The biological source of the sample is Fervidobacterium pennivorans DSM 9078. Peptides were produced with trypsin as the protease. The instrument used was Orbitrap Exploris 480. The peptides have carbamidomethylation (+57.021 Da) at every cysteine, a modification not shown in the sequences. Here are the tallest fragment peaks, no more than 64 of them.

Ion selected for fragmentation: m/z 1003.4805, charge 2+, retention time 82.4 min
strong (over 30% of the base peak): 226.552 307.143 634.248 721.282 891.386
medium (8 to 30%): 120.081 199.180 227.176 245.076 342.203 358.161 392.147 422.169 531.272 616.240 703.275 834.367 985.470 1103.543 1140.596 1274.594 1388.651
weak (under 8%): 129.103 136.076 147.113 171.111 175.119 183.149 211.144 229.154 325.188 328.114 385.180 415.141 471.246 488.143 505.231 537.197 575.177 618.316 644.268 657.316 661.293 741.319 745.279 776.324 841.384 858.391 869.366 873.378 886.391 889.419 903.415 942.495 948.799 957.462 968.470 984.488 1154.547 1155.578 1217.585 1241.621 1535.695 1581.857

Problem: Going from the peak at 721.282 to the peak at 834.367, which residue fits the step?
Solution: The distance between the peaks is 113.085, which fits the residue mass of leucine or isoleucine (L/I), 113.084.

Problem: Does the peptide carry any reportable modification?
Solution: None to report.

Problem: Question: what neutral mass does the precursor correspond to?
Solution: Taking the proton mass 1.00728 off the m/z and then multiplying by 2 gives 2004.946 Da.

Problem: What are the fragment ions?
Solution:
120.081 immonium F
129.103 y1-H2O
147.113 y1
171.111 int IG
199.180 a2
227.176 b2
245.076 int DE
307.143 y2
328.114 int PDD
342.203 b3
358.161 int LDE
385.180 int NGNV
392.147 int DEF
422.169 y3
471.246 b4
488.143 int PDDC
505.231 int LDEF
537.197 y4
616.240 y5-H2O
618.316 b5
634.248 y5
703.275 y6-H2O
721.282 y6
834.367 y7
873.378 y8-H2O
886.391 b8-NH3
891.386 y8
903.415 b8
984.488 b9-H2O
985.470 b9-NH3
1103.543 y10
1155.578 b11-NH3
1217.585 y11
1274.594 y12
1388.651 y13
1535.695 y14

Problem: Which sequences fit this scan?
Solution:
* LLDEFNGNVIGISPDDCK, probability 99%

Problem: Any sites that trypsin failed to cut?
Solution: Zero missed sites.